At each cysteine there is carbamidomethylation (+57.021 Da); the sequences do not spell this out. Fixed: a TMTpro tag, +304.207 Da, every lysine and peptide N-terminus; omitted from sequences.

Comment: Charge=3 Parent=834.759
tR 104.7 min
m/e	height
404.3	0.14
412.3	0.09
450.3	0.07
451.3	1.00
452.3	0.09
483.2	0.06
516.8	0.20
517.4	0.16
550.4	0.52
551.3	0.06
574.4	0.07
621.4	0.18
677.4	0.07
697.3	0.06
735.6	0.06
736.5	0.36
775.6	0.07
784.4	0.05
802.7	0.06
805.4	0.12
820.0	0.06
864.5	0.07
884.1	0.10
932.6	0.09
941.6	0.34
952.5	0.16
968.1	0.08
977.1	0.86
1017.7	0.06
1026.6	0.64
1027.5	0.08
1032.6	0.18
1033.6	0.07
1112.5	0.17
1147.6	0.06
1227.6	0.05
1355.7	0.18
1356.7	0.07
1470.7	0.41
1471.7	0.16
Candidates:
1) VLCQFCDQDPAQDAVK - 99%
Mods: only the fixed ones; Monoisotopic mass: 2501.2540 Da; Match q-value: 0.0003; Taxon: Homo sapiens
Peak assignments: 451.3 [y1], 550.4 [y2], 621.4 [y3], 736.5 [y4], 864.5 [y5], 1032.6 [y7], 516.8 [y7++], 1147.6 [y8], 574.4 [y8++], 404.3 [b1], 517.4 [b2], 677.4 [b3], 805.4 [b4], 952.5 [b5], 1112.5 [b6], 1227.6 [b7], 1355.7 [b8], 1470.7 [b9], 784.4 [b10++], 820.0 [b11++], 884.1 [b12++], 941.6 [b13++], 977.1 [b14++], 1026.6 [b15++], 932.6 [b13-H2O++], 968.1 [b14-H2O++], 1017.7 [b15-H2O++], 452.3 [y1 isotope], 551.3 [y2 isotope], 1033.6 [y7 isotope], 1356.7 [b8 isotope], 1471.7 [b9 isotope]

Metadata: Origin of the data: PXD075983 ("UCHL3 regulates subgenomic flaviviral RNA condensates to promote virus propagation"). Sample species: Homo sapiens. Sample conditions: strain: HEK293; material: streptavidin pulldown of cell lysate; extract: biotinylated proteins (BASU proximity labelling, streptavidin enrichment); mixed conditions: ZIKV sfRNA-BoxB or control RNA motif, Zika virus or mock infection. Proteins were proteolysed with trypsin. Precursors were fragmented using CID; instrument: Q Exactive HF. Fragment tolerance: 0.5 m/z.